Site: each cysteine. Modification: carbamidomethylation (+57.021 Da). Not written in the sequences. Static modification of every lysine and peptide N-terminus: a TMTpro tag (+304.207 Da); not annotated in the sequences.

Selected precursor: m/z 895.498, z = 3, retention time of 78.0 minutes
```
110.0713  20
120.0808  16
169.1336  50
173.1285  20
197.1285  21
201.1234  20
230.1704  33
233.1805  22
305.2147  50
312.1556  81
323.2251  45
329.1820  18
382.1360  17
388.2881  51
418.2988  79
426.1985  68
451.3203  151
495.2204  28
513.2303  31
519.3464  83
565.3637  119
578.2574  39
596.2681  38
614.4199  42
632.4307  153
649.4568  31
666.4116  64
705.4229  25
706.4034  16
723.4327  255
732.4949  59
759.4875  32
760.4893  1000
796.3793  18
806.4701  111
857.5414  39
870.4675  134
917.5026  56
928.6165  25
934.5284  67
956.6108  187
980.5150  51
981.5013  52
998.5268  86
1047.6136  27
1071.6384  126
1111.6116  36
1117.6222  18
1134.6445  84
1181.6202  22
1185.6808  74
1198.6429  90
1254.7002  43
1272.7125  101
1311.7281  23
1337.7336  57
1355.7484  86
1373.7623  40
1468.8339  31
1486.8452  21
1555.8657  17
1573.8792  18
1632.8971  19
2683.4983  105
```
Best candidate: LTLQPVDNSTISLQM[+15.9949]GTNK (confidence 0.99)
Modifications: oxidation on M15
Explained intensity: 86%
Bond coverage: 18 of 18
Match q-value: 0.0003
Precursor neutral mass: 2683.472 Da
Stretches of unproven order: none
Annotated peaks: 169.1336 int PV-CO, 173.1285 int IS-CO, 197.1285 int PV, 201.1234 int IS, 305.2147 cleaved tag, 312.1556 int PVD, 329.1820 int SLQ, 418.2988 b1, 426.1985 int PVDN, 451.3203 y1, 513.2303 int PVDNS, 519.3464 b2, 565.3637 y2, 614.4199 b3-H2O, 632.4307 b3, 666.4116 y3, 705.4229 y4-H2O, 706.4034 y4-NH3, 723.4327 y4, 732.4949 a4, 760.4893 b4, 806.4701 y5-CH4SO, 857.5414 b5, 870.4675 y5, 928.6165 a6, 934.5284 y6-CH4SO, 956.6108 b6, 980.5150 y6-H2O, 981.5013 y6-NH3, 998.5268 y6, 1047.6136 y7-CH4SO, 1071.6384 b7, 1111.6116 y7, 1134.6445 y8-CH4SO, 1181.6202 y8-NH3, 1185.6808 b8, 1198.6429 y8, 1254.7002 b9-H2O, 1272.7125 b9, 1311.7281 y9, 1355.7484 b10-H2O, 1373.7623 b10, 1468.8339 b11-H2O, 1486.8452 b11, 1555.8657 b12-H2O, 1573.8792 b12

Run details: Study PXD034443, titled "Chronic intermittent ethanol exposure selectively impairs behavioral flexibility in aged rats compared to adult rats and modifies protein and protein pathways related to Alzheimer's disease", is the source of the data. Taxonomy: Rattus norvegicus. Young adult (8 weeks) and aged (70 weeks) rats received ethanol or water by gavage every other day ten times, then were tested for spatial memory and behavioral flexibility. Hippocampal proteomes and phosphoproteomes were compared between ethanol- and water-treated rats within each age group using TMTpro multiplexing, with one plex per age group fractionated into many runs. Sample details: material: hippocampus; time: aged (70 weeks old at start); tmt mix: ethanol gavage and water gavage rats; fraction: 13. Peptides were produced with trypsin as the protease. Spectra from Q Exactive HF.